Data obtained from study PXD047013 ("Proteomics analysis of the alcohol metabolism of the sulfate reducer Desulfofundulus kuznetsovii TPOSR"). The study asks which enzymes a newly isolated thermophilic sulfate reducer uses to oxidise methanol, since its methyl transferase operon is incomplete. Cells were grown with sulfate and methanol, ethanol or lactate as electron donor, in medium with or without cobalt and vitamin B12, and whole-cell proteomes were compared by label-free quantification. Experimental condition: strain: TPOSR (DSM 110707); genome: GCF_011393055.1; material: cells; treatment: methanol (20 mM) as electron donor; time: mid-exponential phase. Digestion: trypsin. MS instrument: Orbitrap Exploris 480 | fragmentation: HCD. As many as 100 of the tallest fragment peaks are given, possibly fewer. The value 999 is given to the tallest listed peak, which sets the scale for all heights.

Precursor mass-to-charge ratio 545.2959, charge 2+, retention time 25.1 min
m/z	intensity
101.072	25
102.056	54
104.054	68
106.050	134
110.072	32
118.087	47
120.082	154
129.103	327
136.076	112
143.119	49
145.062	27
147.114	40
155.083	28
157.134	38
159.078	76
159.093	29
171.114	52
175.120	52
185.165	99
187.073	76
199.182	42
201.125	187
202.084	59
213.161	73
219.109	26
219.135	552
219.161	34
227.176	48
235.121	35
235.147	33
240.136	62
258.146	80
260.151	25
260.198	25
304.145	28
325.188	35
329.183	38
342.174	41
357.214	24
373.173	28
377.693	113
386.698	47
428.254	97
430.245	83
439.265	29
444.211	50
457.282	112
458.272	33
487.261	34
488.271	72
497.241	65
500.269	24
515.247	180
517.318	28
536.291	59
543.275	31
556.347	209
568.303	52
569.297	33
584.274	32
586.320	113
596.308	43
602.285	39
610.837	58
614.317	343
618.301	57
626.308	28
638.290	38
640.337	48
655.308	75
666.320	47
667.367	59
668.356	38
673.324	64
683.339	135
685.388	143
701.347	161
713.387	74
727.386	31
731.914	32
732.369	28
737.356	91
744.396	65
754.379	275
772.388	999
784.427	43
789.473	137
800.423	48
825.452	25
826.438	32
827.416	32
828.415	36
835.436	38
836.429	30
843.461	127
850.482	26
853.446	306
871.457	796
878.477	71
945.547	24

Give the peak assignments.
106.050 → y1 +S
219.135 → y2 +L
187.073 → b2 +DA
444.211 → b4 +EK
515.247 → b5 +A
614.317 → b6 +V
701.347 → b7 +S
772.388 → b8 +A
386.698 → b8++
871.457 → b9 +V
201.125 → y2-H2O
497.241 → b5-H2O
596.308 → b6-H2O
683.339 → b7-H2O
342.174 → b7-H2O++
754.379 → b8-H2O
377.693 → b8-H2O++
853.446 → b9-H2O
159.078 → a2
586.320 → a6
744.396 → a8
843.461 → a9
536.291 → p-H2O++
143.119 → internal AV-CO
171.114 → internal AV
185.165 → internal VL-CO
213.161 → internal VL
240.136 → internal EK-H2O
258.146 → internal EK
329.183 → internal AEK
357.214 → internal VSAV
428.254 → internal EKAV
102.056 → immonium E

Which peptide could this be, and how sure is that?
DAEKAVSAVLS
Confidence in the match: 0.99
Also possible: -

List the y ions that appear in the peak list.
y1 and y2.

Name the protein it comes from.
DNA-binding protein HU-beta (SAMN02745219_01013, A0A1M6DV52, Desulfofundulus thermosubterraneus), residues 20 to 30.

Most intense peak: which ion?
Ion: b8. m/z: 772.388. Corresponds to the first 8 residues (DAEKAVSA), charge 1+.